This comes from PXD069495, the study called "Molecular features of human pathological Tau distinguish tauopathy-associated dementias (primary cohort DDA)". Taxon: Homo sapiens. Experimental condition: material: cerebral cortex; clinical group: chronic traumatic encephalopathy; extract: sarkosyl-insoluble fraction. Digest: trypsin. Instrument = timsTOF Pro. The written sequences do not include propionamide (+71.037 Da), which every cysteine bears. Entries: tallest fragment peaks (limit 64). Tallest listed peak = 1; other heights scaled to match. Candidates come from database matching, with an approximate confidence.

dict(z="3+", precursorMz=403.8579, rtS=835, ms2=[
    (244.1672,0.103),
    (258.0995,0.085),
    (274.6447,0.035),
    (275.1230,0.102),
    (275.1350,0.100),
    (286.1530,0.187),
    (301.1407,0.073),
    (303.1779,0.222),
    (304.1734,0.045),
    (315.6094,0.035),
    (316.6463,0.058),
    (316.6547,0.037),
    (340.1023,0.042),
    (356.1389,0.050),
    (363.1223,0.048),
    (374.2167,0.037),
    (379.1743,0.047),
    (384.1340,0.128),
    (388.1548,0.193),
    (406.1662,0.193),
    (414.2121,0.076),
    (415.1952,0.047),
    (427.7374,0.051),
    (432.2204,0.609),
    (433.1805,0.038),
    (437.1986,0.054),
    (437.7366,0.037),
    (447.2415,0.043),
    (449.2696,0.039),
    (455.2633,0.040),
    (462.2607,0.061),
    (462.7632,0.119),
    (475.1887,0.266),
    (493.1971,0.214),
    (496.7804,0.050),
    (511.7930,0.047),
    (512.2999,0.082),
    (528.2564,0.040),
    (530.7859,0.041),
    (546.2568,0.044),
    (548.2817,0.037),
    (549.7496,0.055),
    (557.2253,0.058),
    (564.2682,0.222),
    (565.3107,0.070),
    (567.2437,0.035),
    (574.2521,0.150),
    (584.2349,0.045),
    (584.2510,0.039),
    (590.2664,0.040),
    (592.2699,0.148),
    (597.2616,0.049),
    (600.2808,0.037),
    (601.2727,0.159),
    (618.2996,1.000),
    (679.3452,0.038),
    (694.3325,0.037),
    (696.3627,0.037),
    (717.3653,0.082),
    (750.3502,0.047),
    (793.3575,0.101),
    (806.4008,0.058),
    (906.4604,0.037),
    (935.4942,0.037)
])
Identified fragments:
618.2996 → y4+
432.2204 → y3+
475.1887 → b4-H2O+
564.2682 → a5+
303.1779 → y2+
493.1971 → b4+
388.1548 → b3-H2O+
406.1662 → b3+
286.1530 → y2-NH3+
601.2727 → y4-NH3+
574.2521 → b5-H2O+
592.2699 → b5+
275.1230 → b2+
717.3653 → y5+
414.2121 → y3-H2O+
301.1407 → y4-NH3++
356.1389 → int. HMS
415.1952 → y3-NH3+
Candidate peptides:
- HHMSVWEQR	99%
Mods: none | Molecular formula: C52H76N18O14S | Calculated monoisotopic mass: 1208.5509 Da | Precursor error: +0.8 ppm | Explained intensity: 62% | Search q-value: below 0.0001 | Organism: Homo sapiens | Precursor neutral mass: 1208.552 Da